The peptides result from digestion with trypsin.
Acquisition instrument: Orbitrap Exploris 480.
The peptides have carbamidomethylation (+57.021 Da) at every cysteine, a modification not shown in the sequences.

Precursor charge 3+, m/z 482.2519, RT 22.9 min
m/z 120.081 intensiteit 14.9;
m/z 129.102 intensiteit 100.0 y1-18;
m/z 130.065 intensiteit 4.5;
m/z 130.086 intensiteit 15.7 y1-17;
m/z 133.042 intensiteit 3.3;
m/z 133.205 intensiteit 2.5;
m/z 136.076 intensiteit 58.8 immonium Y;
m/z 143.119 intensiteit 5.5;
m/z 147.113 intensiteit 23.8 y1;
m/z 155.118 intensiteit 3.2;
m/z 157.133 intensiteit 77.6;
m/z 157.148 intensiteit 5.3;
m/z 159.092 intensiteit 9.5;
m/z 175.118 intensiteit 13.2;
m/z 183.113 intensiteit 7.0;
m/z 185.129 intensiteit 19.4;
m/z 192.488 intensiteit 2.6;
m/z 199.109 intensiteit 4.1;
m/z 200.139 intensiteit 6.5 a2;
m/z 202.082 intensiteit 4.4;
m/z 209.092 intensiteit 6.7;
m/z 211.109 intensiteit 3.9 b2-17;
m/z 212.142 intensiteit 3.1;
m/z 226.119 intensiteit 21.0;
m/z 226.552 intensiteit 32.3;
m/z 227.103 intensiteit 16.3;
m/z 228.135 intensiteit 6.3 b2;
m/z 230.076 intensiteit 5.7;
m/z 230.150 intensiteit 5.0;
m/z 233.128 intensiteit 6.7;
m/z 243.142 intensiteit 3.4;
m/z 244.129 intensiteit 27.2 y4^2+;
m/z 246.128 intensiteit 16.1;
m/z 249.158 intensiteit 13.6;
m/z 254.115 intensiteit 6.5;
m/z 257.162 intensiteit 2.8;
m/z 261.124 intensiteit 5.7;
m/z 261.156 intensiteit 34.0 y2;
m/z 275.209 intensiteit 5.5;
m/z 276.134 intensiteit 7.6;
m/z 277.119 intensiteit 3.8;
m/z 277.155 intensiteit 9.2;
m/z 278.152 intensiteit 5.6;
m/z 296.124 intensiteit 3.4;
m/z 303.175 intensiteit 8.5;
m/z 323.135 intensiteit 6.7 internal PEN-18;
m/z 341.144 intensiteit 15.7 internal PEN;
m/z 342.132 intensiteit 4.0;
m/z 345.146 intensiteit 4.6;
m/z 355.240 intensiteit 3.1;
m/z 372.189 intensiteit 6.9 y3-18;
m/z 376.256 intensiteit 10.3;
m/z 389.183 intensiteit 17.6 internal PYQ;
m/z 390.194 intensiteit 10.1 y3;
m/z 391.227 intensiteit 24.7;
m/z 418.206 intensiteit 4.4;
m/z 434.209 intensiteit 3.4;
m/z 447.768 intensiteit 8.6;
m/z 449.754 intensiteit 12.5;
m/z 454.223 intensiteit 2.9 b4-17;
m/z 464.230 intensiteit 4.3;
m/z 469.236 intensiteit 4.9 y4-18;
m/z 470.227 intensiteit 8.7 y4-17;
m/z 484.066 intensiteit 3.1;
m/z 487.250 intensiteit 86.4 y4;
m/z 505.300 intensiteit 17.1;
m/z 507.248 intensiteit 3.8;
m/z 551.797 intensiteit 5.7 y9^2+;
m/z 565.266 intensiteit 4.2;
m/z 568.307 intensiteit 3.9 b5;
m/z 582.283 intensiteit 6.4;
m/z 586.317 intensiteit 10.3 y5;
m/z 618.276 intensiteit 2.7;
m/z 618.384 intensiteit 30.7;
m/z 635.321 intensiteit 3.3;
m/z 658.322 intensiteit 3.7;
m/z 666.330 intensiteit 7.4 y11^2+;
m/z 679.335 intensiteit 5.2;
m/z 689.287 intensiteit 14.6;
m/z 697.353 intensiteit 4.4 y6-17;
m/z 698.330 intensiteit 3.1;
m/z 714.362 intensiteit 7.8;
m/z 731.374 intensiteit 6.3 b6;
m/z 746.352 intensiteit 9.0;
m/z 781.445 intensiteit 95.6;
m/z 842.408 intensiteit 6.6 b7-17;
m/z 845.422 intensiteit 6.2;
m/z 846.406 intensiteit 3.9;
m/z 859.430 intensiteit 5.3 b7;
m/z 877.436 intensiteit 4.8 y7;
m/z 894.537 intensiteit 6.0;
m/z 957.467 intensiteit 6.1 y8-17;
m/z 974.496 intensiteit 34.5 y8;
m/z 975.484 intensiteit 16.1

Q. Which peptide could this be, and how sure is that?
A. INDKPYQVPENK (prob. 99%)

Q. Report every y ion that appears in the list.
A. y1, y2, y3, y4, y5, y7, y8, y9 and y11.

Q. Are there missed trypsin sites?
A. There are none.

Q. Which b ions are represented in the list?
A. b2, b5, b6 and b7.